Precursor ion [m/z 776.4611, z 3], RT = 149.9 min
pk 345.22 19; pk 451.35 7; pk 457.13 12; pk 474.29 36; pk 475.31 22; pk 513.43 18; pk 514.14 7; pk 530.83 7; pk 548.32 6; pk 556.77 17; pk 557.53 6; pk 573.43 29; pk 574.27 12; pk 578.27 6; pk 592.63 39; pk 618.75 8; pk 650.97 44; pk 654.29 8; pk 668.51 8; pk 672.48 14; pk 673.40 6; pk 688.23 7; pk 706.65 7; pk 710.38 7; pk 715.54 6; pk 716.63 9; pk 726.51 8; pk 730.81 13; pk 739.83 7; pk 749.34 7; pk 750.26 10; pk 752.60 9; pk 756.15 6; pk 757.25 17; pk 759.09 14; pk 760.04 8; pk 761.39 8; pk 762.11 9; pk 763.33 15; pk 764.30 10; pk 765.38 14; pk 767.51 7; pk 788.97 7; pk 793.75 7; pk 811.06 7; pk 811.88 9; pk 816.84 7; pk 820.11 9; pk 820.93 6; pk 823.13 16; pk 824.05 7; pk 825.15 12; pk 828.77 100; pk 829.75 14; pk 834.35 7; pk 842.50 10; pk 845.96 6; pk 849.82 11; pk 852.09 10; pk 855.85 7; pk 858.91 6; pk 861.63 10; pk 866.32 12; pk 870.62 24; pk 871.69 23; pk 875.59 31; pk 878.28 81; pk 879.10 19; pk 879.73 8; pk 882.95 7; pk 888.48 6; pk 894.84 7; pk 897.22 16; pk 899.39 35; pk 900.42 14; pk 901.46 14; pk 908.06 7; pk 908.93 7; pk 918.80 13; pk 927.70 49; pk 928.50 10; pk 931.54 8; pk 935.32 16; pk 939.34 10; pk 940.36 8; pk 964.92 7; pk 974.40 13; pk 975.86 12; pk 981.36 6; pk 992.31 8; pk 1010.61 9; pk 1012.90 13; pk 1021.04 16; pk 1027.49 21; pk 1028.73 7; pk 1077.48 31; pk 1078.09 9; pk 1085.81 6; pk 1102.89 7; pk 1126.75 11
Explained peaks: y3 = 345.22, y4 = 474.29, y5 = 573.43, y5 13C = 574.27, b10-18^2+ = 592.63, b11^2+ = 650.97, y6 = 672.48, y6 13C = 673.40, y14^2+ = 750.26, y7-18 = 767.51, b14^2+ = 828.77, b15^2+ = 878.28, y8 = 899.39, y8 13C = 900.42, b16^2+ = 927.70, b17^2+ = 992.31, y9 = 1027.49, b19^2+ = 1077.48, y10 = 1126.75
Leading candidate: [TMTpro]-ALTPAATLSAVQNLVVEGLR
Est. probability: 0.90
PTMs: a TMTpro tag on the N-terminus; Elemental formula: C97[13C]7H180N26[15N]2O31; Bonds covered: 9 of 19; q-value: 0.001; Protein: AMSH-like protease (STAMBPL1, Q96FJ0); Residues: 248-267; Taxon: Homo sapiens; Order taken from the database: A1-A6, T7-A10, N13-L14, G18-L19

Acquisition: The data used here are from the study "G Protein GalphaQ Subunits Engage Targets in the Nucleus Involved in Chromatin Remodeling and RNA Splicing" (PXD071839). Species sampled: Homo sapiens. Sample conditions: strain: HEK293A; material: cells; extract: streptavidin pulldown of biotinylated proteins; multiplexed conditions: Galphaq(Q209L)-TurboID, Galphaq(wild type)-TurboID, TurboID-CaaX control. Peptides were generated by digestion with trypsin. Instrument: Orbitrap Fusion; fragmentation: CID. Fragment masses are of low resolution, good to about 0.5 m/z.